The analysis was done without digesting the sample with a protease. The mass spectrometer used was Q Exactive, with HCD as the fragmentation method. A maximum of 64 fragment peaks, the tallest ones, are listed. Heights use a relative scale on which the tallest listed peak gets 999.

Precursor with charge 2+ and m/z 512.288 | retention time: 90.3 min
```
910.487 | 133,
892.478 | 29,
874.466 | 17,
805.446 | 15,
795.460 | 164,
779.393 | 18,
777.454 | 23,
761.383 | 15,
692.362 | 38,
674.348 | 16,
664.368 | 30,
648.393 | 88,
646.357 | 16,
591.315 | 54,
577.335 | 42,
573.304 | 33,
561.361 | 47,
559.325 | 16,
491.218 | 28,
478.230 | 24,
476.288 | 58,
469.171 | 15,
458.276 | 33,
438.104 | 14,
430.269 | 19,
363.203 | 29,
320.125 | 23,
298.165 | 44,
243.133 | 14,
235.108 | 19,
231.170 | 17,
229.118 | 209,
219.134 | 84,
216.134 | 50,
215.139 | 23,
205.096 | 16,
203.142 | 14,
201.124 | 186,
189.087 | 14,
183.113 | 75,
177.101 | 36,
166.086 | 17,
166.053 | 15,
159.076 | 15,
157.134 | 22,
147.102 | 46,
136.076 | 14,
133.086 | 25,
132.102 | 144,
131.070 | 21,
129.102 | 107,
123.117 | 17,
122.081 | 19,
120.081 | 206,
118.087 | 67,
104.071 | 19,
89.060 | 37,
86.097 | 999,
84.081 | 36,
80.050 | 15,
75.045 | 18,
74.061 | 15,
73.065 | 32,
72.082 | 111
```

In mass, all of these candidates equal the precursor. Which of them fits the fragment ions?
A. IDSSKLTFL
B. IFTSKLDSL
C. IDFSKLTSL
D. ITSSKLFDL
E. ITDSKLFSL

Option C: IDFSKLTSL.

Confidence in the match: highly likely
What each peak is:
y1 132.10
y2 219.13
y5 561.36
y6 648.39
y7 795.46
y8 910.49
b2 229.12
b5 591.32
b7 805.45
b8 892.48
y7-H2O 777.45
b5-H2O 573.30
b8-H2O 874.47
a2 201.12
TS internal 189.09
LT internal 215.14
SK internal 216.13
FS internal 235.11
FSK internal 363.20
SKLT internal 430.27
FSKL internal 476.29
DFSK internal 478.23
immonium T 74.06
immonium K-NH3 84.08
immonium L/I 86.10
immonium F 120.08